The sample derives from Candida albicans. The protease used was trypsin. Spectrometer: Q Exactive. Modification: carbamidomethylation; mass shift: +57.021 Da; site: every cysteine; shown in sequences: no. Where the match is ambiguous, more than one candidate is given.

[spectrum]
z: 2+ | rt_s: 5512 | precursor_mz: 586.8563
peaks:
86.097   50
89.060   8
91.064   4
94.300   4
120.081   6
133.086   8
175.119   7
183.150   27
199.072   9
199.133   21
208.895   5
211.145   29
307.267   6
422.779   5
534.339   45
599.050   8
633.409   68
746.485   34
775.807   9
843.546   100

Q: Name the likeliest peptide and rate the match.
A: ESLPLVVFLR - confident

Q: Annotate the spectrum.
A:
86.097	L/I immonium
120.081	F immonium
175.119	y(1)
183.150	LP-CO internal
199.072	b(2)-H2O
211.145	LP internal
534.339	y(4)
633.409	y(5)
843.546	y(7)

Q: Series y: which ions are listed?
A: y1, y4, y5 and y7.

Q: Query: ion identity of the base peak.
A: Peak at m/z 843.546, assigned y(7): the last 7 residues (PLVVFLR), charge 1+.

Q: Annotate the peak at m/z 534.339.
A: The identity of the m/z 534.339 peak is y(4): the last 4 residues (VFLR), charge 1+.

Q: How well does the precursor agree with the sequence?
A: The m/z should be 586.8555 in theory, so the error is +1.3 ppm.